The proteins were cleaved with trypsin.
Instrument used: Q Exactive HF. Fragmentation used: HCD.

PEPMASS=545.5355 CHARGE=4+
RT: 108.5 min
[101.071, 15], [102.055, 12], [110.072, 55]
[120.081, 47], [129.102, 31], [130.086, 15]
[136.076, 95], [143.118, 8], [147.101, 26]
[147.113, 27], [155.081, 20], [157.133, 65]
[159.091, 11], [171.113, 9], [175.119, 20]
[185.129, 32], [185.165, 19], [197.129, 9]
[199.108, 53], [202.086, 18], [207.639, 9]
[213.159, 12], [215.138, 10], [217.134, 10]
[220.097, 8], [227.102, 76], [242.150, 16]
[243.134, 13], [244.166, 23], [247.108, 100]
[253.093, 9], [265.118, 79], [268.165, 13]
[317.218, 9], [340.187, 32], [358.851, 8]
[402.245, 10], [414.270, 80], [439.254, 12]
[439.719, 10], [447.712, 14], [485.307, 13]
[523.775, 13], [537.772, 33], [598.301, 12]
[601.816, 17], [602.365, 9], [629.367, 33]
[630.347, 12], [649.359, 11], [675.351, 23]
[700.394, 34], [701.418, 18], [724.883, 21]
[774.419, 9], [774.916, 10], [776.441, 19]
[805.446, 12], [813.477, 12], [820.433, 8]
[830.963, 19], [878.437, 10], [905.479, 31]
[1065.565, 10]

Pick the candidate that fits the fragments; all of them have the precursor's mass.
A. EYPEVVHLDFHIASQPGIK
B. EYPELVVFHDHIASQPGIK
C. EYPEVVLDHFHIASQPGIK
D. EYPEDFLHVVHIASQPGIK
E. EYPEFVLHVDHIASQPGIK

Pick B, EYPELVVFHDHIASQPGIK.

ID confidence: firm
Fragment ions: 147.113 = y_1; 317.218 = y_3; 414.270 = y_4; 207.639 = y_4(2+); 629.367 = y_6; 700.394 = y_7; 813.477 = y_8; 1065.565 = y_10; 601.816 = y_11(2+); 675.351 = y_12(2+); 724.883 = y_13(2+); 774.419 = y_14(2+); 830.963 = y_15(2+); 129.102 = y_1-H2O; 130.086 = y_1-NH3; 102.055 = a_1; 265.118 = a_2; 268.165 = internal PGI; 340.187 = internal PEL; 439.254 = internal PELV; 101.071 = immonium Q; 110.072 = immonium H; 120.081 = immonium F; 136.076 = immonium Y; 774.916 = y_14(2+) 13C